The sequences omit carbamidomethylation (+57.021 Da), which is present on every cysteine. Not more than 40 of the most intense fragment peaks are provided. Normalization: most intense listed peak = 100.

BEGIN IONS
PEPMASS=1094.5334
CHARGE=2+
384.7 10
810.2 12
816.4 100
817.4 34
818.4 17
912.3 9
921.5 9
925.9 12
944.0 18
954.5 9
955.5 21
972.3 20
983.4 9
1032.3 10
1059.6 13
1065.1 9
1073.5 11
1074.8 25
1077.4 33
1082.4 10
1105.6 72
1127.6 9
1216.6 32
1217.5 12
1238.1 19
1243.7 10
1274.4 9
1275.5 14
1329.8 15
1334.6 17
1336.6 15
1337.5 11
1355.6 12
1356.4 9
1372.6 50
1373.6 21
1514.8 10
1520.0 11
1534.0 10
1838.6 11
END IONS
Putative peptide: NSSITGDALIEDGVPADSLDAK - weak, 60%
Observed mass: 2187.052 Da
Peak assignments: 816.4 y8, 1216.6 y12, 1372.6 b14, 1355.6 b14-NH3, 1073.5 a11, 954.5 b10-H2O or y10-H2O, 955.5 b10-NH3 or y10-NH3, 972.3 y10 or b10, 817.4 y8 13C, 1217.5 y12 13C, 1373.6 b14 13C

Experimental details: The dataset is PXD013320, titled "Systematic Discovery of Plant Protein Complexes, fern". The sample is from Ceratopteris richardii. The sample: run type: fraction series; material: frond extract; extract: native extract, size exclusion chromatography. enzyme=trypsin. Instrument for these spectra: Orbitrap Fusion. Fragments were measured at unit resolution, so match them within 0.5 m/z.